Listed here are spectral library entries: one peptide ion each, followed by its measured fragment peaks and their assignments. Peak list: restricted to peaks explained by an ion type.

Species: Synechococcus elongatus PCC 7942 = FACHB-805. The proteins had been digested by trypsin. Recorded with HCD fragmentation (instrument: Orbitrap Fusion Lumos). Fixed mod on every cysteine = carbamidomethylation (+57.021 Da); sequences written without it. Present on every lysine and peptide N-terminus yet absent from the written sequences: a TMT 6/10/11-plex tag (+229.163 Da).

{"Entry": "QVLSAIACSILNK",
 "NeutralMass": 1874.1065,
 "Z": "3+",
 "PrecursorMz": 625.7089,
 "peaks": [[133.043, 26, "immonium C(cam)"], [185.129, 5, "internal AI"], [230.060, 5, "internal CS-H2O"], [230.171, 39, "tag ion"], [248.070, 6, "internal CS"], [358.229, 12, "b1"], [376.276, 33, "y1"], [457.297, 22, "b2"], [473.292, 8, "y2-NH3"], [490.319, 92, "y2"], [570.382, 16, "b3"], [586.376, 6, "y3-NH3"], [603.404, 94, "y3"], [639.404, 21, "b4-H2O"], [657.414, 29, "b4"], [700.457, 7, "a5"], [710.441, 11, "b5-H2O"], [716.487, 15, "y4"], [728.451, 100, "b5"], [803.520, 18, "y5"], [841.535, 34, "b6"], [912.572, 27, "b7"], [963.550, 8, "y6"], [1034.588, 5, "y7"], [1141.624, 7, "b9-H2O"]]}
Confidence: 0.99

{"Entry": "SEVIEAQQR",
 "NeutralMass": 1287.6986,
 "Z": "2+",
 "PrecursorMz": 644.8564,
 "peaks": [[158.093, 13, "y1-NH3"], [175.119, 51, "y1"], [230.171, 100, "tag ion"], [286.151, 13, "y2-NH3"], [317.203, 13, "b1"], [418.250, 10, "a2"], [446.245, 30, "b2"], [502.274, 31, "y4"], [545.314, 41, "b3"], [631.317, 10, "y5"], [635.852, 10, "p-H2O 2+"], [636.348, 10, "p-NH3 2+"], [658.397, 31, "b4"], [744.399, 11, "y6"], [787.441, 47, "b5"], [843.469, 14, "y7"], [858.477, 26, "b6"], [972.512, 13, "y8"], [986.534, 14, "b7"]]}
Confidence: 0.99

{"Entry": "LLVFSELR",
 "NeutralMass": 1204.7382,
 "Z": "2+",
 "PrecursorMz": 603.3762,
 "peaks": [[112.087, 7, "immonium R-NH3"], [120.081, 27, "immonium F"], [158.093, 18, "y1-NH3"], [175.119, 82, "y1"], [217.082, 7, "internal SE"], [230.171, 100, "tag ion"], [271.177, 23, "y2-NH3"], [288.204, 71, "y2"], [315.260, 31, "a1"], [343.255, 56, "b1"], [456.339, 39, "b2"], [555.407, 41, "b3"], [651.347, 12, "y5"], [702.476, 18, "b4"], [750.415, 17, "y6"], [771.497, 9, "b5-H2O"], [789.509, 21, "b5"], [863.499, 29, "y7"], [890.557, 11, "a6"], [918.551, 35, "b6"]]}
Confidence: 0.99